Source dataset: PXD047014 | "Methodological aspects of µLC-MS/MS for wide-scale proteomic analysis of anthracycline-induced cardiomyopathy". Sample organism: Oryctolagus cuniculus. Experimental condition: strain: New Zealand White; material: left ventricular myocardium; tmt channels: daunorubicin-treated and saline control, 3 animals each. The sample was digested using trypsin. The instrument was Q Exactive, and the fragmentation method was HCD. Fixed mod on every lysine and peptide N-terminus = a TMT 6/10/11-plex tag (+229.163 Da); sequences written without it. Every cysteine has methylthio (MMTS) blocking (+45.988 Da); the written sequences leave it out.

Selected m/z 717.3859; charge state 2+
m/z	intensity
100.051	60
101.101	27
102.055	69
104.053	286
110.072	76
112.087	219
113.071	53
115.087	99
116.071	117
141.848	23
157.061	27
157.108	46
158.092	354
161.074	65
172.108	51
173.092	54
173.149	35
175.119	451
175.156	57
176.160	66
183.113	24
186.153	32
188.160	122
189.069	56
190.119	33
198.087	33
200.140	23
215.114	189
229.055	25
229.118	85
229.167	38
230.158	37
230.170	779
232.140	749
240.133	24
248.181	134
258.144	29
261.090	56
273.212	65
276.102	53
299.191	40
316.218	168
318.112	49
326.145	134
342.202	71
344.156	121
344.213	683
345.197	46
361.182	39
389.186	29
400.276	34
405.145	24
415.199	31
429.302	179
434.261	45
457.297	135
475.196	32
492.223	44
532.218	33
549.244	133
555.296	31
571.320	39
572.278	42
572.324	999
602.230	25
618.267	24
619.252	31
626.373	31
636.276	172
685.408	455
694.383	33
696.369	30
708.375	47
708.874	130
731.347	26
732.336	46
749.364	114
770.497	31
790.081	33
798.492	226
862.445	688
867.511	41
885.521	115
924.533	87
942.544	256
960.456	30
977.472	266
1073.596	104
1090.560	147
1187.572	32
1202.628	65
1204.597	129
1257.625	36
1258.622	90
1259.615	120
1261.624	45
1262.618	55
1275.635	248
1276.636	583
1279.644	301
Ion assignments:
175.119,y1+ +R
232.140,y2+ +G
361.182,y3+ +E
492.223,y4+ +M
549.244,y5+ +G
636.276,y6+ +S
749.364,y7+ +L
862.445,y8+ +L
977.472,y9+ +D
1090.560,y10+ +I
344.213,b1+ +N
457.297,b2+ +I
572.324,b3+ +D
685.408,b4+ +L
798.492,b5+ +L
885.521,b6+ +S
942.544,b7+ +G
1202.628,b9+ +ME
157.108,y1-H2O+
158.092,y1-NH3+
215.114,y2-NH3+
344.156,y3-NH3+
475.196,y4-NH3+
532.218,y5-NH3+
618.267,y6-H2O+
619.252,y6-NH3+
731.347,y7-H2O+
732.336,y7-NH3+
555.296,b3-NH3+
867.511,b6-H2O+
924.533,b7-H2O+
316.218,a1+
429.302,a2+
770.497,a5+
708.375,parent-H2O++
708.874,parent-NH3++
161.074,GM-CO internal
189.069,GM internal
229.118,ID internal
240.133,LSG-H2O internal
258.144,LSG internal
261.090,ME internal
276.102,SGM internal
318.112,GME internal
342.202,IDL internal
389.186,LSGM internal
405.145,SGME internal
102.055,immonium E
104.053,immonium M
112.087,immonium R-NH3
230.170,tag ion
Candidate: NIDLLSGMEGR
Estimated confidence: confident
Mods: only the fixed ones | Precursor mass error: +1.8 ppm | Bond coverage: 10 of 10 | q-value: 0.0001 | Source protein: Troponin I, cardiac muscle (TNNI3, P02646)